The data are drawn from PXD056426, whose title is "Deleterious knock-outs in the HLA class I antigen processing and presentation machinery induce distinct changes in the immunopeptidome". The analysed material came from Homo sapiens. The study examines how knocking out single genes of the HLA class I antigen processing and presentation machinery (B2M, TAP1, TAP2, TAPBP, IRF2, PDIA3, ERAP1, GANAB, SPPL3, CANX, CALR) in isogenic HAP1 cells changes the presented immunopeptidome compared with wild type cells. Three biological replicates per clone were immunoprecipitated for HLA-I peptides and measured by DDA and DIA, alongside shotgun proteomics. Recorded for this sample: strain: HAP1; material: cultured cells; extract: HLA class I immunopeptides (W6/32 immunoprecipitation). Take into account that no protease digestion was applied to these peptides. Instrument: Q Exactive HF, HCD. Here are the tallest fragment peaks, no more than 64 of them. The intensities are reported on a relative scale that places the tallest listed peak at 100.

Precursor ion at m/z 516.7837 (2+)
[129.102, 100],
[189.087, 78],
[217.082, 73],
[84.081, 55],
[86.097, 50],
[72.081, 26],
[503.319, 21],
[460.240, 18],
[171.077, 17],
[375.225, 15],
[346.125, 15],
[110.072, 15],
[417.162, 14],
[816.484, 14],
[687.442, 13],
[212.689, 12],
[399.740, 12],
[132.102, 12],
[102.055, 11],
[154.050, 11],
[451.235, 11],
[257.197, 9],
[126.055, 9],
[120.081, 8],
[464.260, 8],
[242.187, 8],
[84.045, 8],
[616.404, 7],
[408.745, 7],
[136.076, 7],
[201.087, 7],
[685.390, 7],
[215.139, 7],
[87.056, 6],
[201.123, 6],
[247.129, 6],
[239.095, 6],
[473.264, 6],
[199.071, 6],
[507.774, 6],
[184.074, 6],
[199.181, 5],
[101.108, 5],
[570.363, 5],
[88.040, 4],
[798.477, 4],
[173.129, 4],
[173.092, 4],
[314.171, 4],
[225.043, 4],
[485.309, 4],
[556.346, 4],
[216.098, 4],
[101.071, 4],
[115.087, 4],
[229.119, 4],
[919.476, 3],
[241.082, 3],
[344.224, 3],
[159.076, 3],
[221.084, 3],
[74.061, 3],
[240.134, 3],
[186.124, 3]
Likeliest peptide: SEEAIKKDL
Confidence: 99%
PTMs: none
Chemical formula: C44H77N11O17
Matched intensity: 61%
Backbone bonds with an ion: 8 of 8
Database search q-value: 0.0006
Source protein: Vinculin (VCL, P18206)
Protein's organism: Homo sapiens
Fragment ions: 84.045 [imm E-H2O]; 84.081 [imm K-NH3]; 86.097 [imm L/I]; 88.040 [imm D]; 101.108 [imm K]; 102.055 [imm E]; 132.102 [y1]; 173.092 [int EA-CO]; 189.087 [a2]; 199.071 [b2-H2O]; 201.087 [int EA]; 217.082 [b2]; 229.119 [y2-H2O]; 242.187 [int IK]; 247.129 [y2]; 257.197 [int KK]; 314.171 [int EAI]; 344.224 [y6²⁺]; 346.125 [b3]; 375.225 [y3]; 399.740 [y7-H2O²⁺]; 408.745 [y7²⁺]; 417.162 [b4]; 451.235 [b8²⁺]; 464.260 [y8-H2O²⁺]; 473.264 [y8²⁺]; 485.309 [y4-H2O]; 503.319 [y4]; 507.774 [precursor-H2O²⁺]; 616.404 [y5]; 687.442 [y6]; 798.477 [y7-H2O]; 816.484 [y7]